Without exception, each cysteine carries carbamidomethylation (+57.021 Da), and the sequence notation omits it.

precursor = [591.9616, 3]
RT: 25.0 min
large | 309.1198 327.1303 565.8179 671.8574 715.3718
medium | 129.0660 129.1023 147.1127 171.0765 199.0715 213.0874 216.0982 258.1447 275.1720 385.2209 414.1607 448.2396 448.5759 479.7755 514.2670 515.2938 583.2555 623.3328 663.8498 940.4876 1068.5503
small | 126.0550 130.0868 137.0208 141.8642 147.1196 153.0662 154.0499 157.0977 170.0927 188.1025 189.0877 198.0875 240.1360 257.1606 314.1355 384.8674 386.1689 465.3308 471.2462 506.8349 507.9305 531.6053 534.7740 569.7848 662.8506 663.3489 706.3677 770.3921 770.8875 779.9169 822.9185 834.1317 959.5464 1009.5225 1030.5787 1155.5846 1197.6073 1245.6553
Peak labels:
147.1127	y1 +K
275.1720	y2 +Q
479.7755	y8²⁺
515.2938	y9²⁺ +A
565.8179	y10²⁺ +T
1245.6553	y11 +D
623.3328	y11²⁺
671.8574	y12²⁺ +P
715.3718	y13²⁺ +S
822.9185	y15²⁺ +SQ
129.1023	y1-H2O
130.0868	y1-NH3
257.1606	y2-H2O
258.1447	y2-NH3
385.2209	y3-H2O
662.8506	y12-H2O²⁺
663.3489	y12-NH3²⁺
706.3677	y13-H2O²⁺
770.3921	y14-H2O²⁺
770.8875	y14-NH3²⁺
199.0715	b2-H2O
327.1303	b3-H2O
414.1607	b4-H2O
189.0877	a2
188.1025	int. SQ-CO
198.0875	int. SQ-H2O
213.0874	int. PD
216.0982	int. SQ
314.1355	int. PDT
Candidate: ESQSPDTATQRAVQQK
Confidence: confident, 99%
Other contenders: none
Mods: none
Theoretical neutral mass: 1772.8653 Da
Explained intensity: 60%
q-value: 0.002
Protein's organism: Trichoplusia ni
Neutral mass: 1772.863 Da
Order not fixed by the main ion series: S2-Q3, T9-Q14

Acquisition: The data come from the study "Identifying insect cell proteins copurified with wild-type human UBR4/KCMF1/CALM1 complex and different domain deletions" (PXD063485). Source species: Trichoplusia ni. Sample details: strain: High Five cells; material: purified recombinant human UBR4/KCMF1/CALM1 complex with copurified insect proteins; extract: HisTrap affinity and size-exclusion purification. The digesting enzyme was trypsin. Which instrument and fragmentation? Orbitrap Exploris 480 and HCD.